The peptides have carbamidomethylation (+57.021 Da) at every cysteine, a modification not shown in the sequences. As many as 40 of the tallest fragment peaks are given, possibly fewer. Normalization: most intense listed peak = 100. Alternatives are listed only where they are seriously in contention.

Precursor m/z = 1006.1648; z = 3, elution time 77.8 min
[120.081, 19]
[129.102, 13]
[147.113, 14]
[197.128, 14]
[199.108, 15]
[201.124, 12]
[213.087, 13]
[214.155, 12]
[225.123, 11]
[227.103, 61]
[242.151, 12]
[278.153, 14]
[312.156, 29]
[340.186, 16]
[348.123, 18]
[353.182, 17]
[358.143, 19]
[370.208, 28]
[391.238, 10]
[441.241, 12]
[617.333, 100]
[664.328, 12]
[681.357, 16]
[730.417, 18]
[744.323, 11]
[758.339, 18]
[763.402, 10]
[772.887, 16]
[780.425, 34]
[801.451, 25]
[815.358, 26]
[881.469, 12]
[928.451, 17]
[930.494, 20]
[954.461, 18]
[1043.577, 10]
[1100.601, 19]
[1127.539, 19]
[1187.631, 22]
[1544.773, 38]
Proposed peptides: {"QLQPDVVTMDITMPEMSGLEALPEIMK": "99%"}
Modified residues: none
Chemical formula: C130H218N30O43S4
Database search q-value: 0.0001
From protein: Stage 0 sporulation protein A homolog (GQ588_04560, A0A857DHI3)
Position in protein: 44-70
Precursor neutral mass: 3015.473 Da
Peak annotations: 617.333 -> y5, 227.103 -> PE internal, 1544.773 -> y14, 780.425 -> b7, 312.156 -> PDV internal, 370.208 -> b3, 801.451 -> y7, 1187.631 -> y11, 930.494 -> y8, 1100.601 -> y10, 1127.539 -> b10, 358.143 -> MPE internal, 348.123 -> TMD internal, 730.417 -> y6, 353.182 -> b3-NH3, 340.186 -> LPE internal, 772.887 -> y14++, 681.357 -> b6, 199.108 -> PE-CO internal, 147.113 -> y1, 278.153 -> y2, 129.102 -> y1-H2O, 213.087 -> PD internal, 664.328 -> b6-NH3, 881.469 -> b8, 201.124 -> VT internal, 214.155 -> a2, 242.151 -> b2, 225.123 -> b2-NH3, 1043.577 -> y9, 763.402 -> b7-NH3, 391.238 -> y3

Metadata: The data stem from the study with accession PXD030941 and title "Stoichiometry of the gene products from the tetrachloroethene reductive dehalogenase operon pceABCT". The sample originates from Dehalobacter restrictus. The digesting enzyme was trypsin. Acquisition: HCD on Orbitrap Exploris 480.